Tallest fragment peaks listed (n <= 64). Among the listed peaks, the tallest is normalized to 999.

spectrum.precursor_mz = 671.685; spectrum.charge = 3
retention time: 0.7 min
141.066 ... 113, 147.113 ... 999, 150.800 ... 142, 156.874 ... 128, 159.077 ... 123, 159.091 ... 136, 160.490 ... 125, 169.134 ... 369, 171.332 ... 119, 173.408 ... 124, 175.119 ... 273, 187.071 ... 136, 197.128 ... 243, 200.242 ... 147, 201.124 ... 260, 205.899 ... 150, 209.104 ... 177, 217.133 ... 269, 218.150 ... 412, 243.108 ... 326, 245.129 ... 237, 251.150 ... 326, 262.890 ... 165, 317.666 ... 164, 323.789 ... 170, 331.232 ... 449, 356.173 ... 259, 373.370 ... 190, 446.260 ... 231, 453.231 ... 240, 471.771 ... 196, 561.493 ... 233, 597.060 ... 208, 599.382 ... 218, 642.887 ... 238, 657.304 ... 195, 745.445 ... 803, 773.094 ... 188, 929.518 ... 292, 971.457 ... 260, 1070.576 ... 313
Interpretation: VPFAHLYDTSHSLVDLAK
Confidence in the match: 0.90
Modifications: none | Calculated monoisotopic mass: 2012.0367 Da | Share of listed intensity explained: 42% | Backbone bonds with an ion: 7 of 17 | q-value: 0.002 | Stretches of unproven order: V1-P2, F3-D8, T9-H11, S12-V14
Identified fragments: 147.113 y1, 169.134 a2, 197.128 b2, 201.124 y2-NH3, 218.150 y2, 331.232 y3, 356.173 int(FAH), 446.260 y4, 745.445 y7, 1070.576 y10

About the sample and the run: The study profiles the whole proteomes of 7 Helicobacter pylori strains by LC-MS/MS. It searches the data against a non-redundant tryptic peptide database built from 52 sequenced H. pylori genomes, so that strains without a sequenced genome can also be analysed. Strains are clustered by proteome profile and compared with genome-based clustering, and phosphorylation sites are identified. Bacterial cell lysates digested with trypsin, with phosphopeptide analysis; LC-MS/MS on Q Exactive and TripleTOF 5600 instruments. Sample details: organism: Helicobacter pylori. Proteolysis: trypsin.